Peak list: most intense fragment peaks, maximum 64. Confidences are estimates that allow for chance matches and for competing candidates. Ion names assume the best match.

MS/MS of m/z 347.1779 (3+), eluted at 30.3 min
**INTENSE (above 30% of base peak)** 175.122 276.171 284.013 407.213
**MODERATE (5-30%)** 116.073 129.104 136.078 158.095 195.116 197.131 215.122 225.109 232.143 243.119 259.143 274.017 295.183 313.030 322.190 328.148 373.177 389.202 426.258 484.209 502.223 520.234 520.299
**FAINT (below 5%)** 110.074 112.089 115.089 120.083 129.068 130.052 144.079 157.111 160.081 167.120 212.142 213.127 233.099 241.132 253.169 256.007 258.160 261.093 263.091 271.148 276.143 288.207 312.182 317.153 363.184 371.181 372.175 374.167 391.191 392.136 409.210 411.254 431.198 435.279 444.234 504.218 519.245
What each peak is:
- 175.122: y1 +R
- 276.171: y2 +T
- 407.213: y3 +M
- 520.299: y4 +I
- 391.191: b3 +KMM
- 520.234: b4 +E
- 157.111: y1-18
- 158.095: y1-17
- 258.160: y2-18
- 259.143: y2-17
- 389.202: y3-18
- 243.119: b2-17
- 373.177: b3-18
- 502.223: b4-18
- 374.167: b6-17^2+
- 233.099: int. MT
- 261.093: int. ME
- 263.091: int. MM
- 392.136: int. MME
- 112.089: R-17 immonium
Sequence: KMMEIMTR 0.99
PTMs: none; Molecular formula: C42H78N12O12S3; Theoretical neutral mass: 1038.5024 Da; Precursor error: +9.1 ppm; Protein: Small ribosomal subunit protein eS1 (RPS3A, P61247); Taxon: Homo sapiens; Observed mass: 1038.512 Da; Order not fixed by the main ion series: K1-M3

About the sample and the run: Organism: Homo sapiens. Protease used: trypsin. Fragmentation: HCD.